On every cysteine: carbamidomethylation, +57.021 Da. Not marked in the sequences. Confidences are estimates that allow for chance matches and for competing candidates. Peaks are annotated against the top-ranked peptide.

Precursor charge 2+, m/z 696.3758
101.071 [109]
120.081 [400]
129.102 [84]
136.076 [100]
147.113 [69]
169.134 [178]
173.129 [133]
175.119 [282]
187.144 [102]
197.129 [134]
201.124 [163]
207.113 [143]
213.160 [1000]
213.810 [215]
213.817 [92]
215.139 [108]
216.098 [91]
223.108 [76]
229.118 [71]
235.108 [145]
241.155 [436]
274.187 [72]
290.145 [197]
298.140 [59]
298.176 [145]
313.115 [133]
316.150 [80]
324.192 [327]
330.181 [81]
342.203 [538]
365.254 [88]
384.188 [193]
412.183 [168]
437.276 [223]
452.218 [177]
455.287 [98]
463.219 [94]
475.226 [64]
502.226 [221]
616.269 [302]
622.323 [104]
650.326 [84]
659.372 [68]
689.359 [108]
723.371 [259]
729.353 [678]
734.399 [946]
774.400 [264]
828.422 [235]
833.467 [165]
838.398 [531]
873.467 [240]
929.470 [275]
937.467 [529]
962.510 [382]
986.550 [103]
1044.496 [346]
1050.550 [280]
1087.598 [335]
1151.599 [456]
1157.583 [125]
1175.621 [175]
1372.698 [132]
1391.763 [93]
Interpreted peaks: 147.113 -> y(1)+ +K, 452.218 -> y(4)+ +GM[Oxidation]T, 622.323 -> y(6)+ +GI, 723.371 -> y(7)+ +T, 838.398 -> y(8)+ +D, 937.467 -> y(9)+ +V, 1050.550 -> y(10)+ +L, 1151.599 -> y(11)+ +T, 241.155 -> b(2)+ +[Delta:H(2)C(2)]-TL, 342.203 -> b(3)+ +T, 455.287 -> b(4)+ +L, 129.102 -> y(1)-H2O+, 659.372 -> y(7)-CH4SO+, 774.400 -> y(8)-CH4SO+, 873.467 -> y(9)-CH4SO+, 986.550 -> y(10)-CH4SO+, 1087.598 -> y(11)-CH4SO+, 324.192 -> b(3)-H2O+, 437.276 -> b(4)-H2O+, 213.160 -> a(2)+, 298.140 -> int VDT-H2O, 316.150 -> int VDT
Proposed sequence: [Delta:H(2)C(2)]-TLTLVDTGIGM[Oxidation]TK (75%); or [Delta:H(2)C(2)]-TLTIVDTGIGM[Oxidation]TK (10%)
The I/L forms fit the peaks equally well.

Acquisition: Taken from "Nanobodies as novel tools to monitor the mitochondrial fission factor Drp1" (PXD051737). Sample source (organism): Homo sapiens. Sample conditions: strain: HEK293; material: cell lysate pull-down (bound fraction); extract: nanotrap immunoprecipitation. Cleaved with trypsin. Instrument = Q Exactive HF. Fragment m/z values are singly charged equivalents where a charge could be assigned, and as recorded otherwise.